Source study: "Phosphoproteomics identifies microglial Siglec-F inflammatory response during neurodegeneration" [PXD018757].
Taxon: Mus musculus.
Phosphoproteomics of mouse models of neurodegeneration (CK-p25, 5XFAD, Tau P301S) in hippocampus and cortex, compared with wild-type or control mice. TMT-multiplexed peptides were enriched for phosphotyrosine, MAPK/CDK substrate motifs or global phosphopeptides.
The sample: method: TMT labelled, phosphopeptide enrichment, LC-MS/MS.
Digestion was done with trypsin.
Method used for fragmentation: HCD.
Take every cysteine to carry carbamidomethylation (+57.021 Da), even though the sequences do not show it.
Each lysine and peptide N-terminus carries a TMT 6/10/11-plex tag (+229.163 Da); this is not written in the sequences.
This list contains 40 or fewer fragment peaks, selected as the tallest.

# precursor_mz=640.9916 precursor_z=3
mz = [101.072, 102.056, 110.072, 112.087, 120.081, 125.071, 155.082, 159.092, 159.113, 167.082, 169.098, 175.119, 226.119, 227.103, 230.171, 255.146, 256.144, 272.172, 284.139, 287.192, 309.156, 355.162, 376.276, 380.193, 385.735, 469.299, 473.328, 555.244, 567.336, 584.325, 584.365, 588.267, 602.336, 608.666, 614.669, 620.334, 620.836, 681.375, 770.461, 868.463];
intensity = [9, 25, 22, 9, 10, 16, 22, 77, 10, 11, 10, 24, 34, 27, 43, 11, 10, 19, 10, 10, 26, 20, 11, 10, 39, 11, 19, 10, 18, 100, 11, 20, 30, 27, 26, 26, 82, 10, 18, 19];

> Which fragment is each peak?
y1 (175.119); y2 (272.172); y5 (584.365); y7 (770.461); y7++ (385.735); y11++ (620.334); b1 (287.192); y2-NH3 (255.146); y5-NH3 (567.336); y8-NH3 (868.463); b3-H3PO4 (469.299); b4-H3PO4 (584.325); b5-H3PO4 (681.375); int. PW-CO (256.144); int. PW (284.139); immonium R-NH3 (112.087); immonium W (159.092); whole tag (230.171)

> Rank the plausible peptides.
GLS[Phospho]DPWADSVGVRPR [99%]

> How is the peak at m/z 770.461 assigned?
The ion observed at m/z 770.461 is y7. It represents the last 7 residues (SVGVRPR), charge 1+.

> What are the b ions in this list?
b1.

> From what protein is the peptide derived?
Thyrotropin-releasing hormone-degrading ectoenzyme (Trhde, Q8K093), residues 55 to 69.

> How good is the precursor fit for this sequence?
The m/z should be 640.9892 in theory, so the error is +3.7 ppm.